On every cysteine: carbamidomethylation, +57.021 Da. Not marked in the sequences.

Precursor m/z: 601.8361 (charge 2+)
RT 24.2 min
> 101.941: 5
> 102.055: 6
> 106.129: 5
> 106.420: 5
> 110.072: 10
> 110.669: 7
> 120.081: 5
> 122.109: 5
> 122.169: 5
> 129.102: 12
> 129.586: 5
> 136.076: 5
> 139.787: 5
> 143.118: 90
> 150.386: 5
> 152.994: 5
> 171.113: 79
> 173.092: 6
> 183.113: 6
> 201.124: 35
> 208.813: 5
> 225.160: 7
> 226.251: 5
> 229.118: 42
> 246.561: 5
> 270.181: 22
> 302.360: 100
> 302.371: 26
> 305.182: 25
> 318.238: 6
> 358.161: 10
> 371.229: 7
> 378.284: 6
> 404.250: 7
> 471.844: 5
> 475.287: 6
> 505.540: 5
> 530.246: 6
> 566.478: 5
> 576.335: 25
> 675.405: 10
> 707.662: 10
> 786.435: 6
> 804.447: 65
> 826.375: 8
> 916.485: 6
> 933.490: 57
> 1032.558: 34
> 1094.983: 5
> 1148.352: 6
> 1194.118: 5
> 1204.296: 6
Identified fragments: {"a2": 143.118, "b2": 171.113, "y8": 804.447, "y9": 933.490, "int. VE": 229.118, "int. VT": 201.124, "y10": 1032.558, "y6": 576.335, "y3": 305.182, "b3": 270.181, "y1-18": 129.102, "int. VEE": 358.161, "y7": 675.405, "y4": 404.250, "int. VTAV": 371.229, "y5": 475.287, "int. TA": 173.092, "int. VT-18": 183.113, "immonium E": 102.055, "y8-18": 786.435}
Ranking:
1. AVVEEVTAVASK - secure, 99%
Modified residues: none
Matched intensity: 64%
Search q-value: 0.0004
Taxon: Legionella pneumophila
Observed mass: 1201.658 Da
Residues the ladder does not order: A1-V2, A10-K12

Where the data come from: The sample comes from Legionella pneumophila. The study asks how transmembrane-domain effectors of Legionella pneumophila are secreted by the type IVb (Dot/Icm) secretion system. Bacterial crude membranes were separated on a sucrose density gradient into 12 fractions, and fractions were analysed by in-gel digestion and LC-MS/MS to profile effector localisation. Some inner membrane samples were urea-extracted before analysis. Proteolysis: trypsin. The peptide ions were fragmented by HCD; the mass spectrometer was Q Exactive.